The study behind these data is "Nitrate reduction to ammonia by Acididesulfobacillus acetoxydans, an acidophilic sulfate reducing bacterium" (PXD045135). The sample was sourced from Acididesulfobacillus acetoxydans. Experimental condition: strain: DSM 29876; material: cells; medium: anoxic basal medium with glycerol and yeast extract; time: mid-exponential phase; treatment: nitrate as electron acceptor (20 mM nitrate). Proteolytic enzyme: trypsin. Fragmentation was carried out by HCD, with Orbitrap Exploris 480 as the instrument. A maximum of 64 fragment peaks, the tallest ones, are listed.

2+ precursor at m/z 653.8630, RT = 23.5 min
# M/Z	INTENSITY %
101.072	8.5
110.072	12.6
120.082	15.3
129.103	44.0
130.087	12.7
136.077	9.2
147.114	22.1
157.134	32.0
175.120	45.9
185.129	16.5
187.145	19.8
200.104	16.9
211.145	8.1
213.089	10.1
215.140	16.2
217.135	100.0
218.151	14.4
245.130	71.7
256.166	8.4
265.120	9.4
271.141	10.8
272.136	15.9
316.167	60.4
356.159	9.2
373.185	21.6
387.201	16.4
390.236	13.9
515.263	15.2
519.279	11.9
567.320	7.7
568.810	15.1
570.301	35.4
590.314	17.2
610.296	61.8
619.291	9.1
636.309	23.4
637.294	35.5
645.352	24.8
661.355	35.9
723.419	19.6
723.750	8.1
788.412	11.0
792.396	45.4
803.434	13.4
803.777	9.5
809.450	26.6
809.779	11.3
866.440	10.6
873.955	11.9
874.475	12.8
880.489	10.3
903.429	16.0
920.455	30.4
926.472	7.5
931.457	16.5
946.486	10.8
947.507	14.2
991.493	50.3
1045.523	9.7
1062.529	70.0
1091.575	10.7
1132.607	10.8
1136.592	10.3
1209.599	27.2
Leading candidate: GIPLENIPSPNR
Certainty: very likely, 90%
Other contenders: n/a
Precursor mass error: +5.6 ppm
Explained intensity: 11%
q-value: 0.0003
From protein: 3-methylornithine synthase (DEACI_1622, A0A8S0X241)
Protein positions: 248-259
Protein's organism: Acididesulfobacillus acetoxydans
Measured neutral mass: 1305.711 Da
Residues whose order the peaks leave open: G1-I2, P3-L4, E5-I7, P8-N11
Annotation: y1+ (175.120), y2-NH3+ (272.136), y10++ (568.810), y5+ (570.301), precursor-NH3++ (645.352), y8+ (926.472), b11+ (1132.607)